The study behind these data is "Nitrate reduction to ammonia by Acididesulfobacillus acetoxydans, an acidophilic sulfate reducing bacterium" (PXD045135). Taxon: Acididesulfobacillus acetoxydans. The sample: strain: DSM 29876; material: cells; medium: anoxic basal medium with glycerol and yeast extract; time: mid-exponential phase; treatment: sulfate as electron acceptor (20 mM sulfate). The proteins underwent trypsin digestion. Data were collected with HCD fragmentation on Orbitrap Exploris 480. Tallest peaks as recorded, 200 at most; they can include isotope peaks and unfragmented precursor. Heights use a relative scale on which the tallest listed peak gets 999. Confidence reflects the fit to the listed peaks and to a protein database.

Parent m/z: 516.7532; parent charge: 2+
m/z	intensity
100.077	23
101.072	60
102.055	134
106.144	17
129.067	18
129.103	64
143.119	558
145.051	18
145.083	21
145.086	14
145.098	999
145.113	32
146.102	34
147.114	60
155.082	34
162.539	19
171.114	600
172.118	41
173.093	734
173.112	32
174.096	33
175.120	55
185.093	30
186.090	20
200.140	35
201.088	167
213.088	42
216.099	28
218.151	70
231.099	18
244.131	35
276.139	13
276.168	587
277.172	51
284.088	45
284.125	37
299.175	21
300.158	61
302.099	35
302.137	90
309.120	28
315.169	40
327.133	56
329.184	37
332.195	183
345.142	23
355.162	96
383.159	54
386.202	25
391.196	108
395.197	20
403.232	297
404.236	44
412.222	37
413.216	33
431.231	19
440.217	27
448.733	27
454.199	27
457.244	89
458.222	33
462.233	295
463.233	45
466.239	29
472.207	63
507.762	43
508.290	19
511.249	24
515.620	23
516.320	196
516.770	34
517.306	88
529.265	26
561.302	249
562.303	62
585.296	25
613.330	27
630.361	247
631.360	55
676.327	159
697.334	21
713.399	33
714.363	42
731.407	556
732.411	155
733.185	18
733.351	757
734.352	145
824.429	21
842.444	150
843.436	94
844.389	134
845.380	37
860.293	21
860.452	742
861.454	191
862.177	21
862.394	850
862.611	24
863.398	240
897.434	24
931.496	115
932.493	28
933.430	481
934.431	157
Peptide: VAEGDVADTR
Posterior probability: 99%
Modifications: none; Calculated monoisotopic mass: 1031.4884 Da; Backbone bonds with an ion: 9 of 9; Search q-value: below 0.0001; From protein: Aldehyde dehydrogenase family (DEACI_1276, A0A8S0VWA3); Taxon: Acididesulfobacillus acetoxydans; Residues whose order the peaks leave open: none
Ions assigned:
m/z 175.120: y1
m/z 276.168: y2
m/z 391.196: y3
m/z 462.233: y4
m/z 561.302: y5
m/z 676.327: y6
m/z 733.351: y7
m/z 862.394: y8
m/z 933.430: y9
m/z 171.114: b2
m/z 300.158: b3
m/z 472.207: b5
m/z 844.389: y8-H2O
m/z 454.199: b5-H2O
m/z 143.119: a2
m/z 201.088: AE internal
m/z 284.088: EGD-H2O internal
m/z 302.099: EGD internal
m/z 102.055: imm E
m/z 172.118: b2 13C
m/z 277.172: y2 13C
m/z 463.233: y4 13C
m/z 562.303: y5 13C
m/z 734.352: y7 13C
m/z 863.398: y8 13C
m/z 934.431: y9 13C
Probable co-eluting peptide: TAETNLANAK/2 at m/z 516.77, with y1 147.114, b2 173.093, y2 218.151, b3 302.137, y3 332.195, y4 403.232, y5 516.320, y6 630.361, y7 731.407, y8 860.452